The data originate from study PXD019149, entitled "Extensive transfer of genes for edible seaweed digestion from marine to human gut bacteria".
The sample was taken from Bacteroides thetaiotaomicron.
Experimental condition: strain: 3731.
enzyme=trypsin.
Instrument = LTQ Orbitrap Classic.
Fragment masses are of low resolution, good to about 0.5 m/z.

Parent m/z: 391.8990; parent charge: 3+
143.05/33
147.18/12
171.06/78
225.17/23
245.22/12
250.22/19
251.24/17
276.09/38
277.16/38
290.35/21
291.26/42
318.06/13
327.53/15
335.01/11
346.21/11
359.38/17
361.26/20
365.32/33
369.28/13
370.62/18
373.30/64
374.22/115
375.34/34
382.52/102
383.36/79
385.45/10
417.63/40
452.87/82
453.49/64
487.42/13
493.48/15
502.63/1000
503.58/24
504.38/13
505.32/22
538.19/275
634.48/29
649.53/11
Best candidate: VAVAALSDKTAK (99%)
Mods: none
Calculated mass: 1172.6765 Da
Bonds covered: 3 of 11
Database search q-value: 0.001
Fragment annotation: 502.63 (y_10^2); 538.19 (y_11^2); 452.87 (y_9^2); 171.06 (b_2); 143.05 (a_2); 505.32 (b_11-H2O^2)